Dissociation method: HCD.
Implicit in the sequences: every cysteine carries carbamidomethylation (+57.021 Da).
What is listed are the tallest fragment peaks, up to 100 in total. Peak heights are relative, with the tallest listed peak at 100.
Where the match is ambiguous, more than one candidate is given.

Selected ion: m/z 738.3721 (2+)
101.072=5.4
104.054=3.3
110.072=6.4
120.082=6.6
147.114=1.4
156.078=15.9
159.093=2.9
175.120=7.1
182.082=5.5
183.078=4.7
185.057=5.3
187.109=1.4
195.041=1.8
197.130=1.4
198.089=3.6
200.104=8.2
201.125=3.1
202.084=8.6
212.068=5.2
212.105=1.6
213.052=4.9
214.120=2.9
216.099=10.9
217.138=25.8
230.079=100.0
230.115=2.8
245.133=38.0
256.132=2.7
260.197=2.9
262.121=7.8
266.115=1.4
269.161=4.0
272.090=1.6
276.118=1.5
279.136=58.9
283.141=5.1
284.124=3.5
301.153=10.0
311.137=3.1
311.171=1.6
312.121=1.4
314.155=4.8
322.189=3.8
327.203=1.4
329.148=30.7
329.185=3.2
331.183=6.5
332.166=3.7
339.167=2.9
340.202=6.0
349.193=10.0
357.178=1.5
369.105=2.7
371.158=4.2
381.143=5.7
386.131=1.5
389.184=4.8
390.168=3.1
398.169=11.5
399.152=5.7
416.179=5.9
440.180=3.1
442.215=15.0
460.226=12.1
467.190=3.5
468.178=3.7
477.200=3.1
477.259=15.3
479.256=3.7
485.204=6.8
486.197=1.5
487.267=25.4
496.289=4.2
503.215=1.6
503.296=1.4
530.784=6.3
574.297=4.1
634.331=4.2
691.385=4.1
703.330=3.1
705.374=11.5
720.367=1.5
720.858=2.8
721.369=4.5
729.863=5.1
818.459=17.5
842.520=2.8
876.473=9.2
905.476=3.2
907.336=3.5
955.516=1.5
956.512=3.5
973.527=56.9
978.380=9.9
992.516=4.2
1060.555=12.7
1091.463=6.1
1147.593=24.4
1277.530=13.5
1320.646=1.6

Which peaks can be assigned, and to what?
- 156.08: y1 +H
- 269.16: y2 +L
- 340.20: y3 +A
- 477.26: y4 +H
- 691.39: y6 +TI
- 876.47: y9 +GGA
- 973.53: y10 +P
- 487.27: y10^2+
- 1060.56: y11 +S
- 530.78: y11^2+
- 1147.59: y12 +S
- 574.30: y12^2+
- 230.08: b2 +DN
- 329.15: b3 +V
- 416.18: b4 +S
- 503.22: b5 +S
- 1320.65: b14
- 322.19: y3-H2O
- 955.52: y10-H2O
- 212.07: b2-H2O
- 213.05: b2-NH3
- 311.14: b3-H2O
- 312.12: b3-NH3
- 398.17: b4-H2O
- 399.15: b4-NH3
- 485.20: b5-H2O
- 202.08: a2
- 301.15: a3
- 729.86: prec-NH3^2+
- 187.11: internal-VS
- 212.11: internal-PGG
- 214.12: internal-NV
- 230.12: internal-GAT
- 283.14: internal-PGGA
- 110.07: H immonium

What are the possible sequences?
DNVSSPGGATIHALH - high, 99%

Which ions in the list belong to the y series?
y1, y2, y3, y4, y6, y9, y10, y11 and y12.

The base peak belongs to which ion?
That's b2 at m/z 230.079, in other words the first 2 residues (DN), charge 1+.

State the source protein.
Pyrroline-5-carboxylate reductase 1, mitochondrial (PYCR1, P32322), residues 229 to 243.

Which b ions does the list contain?
b2, b3, b4, b5 and b14.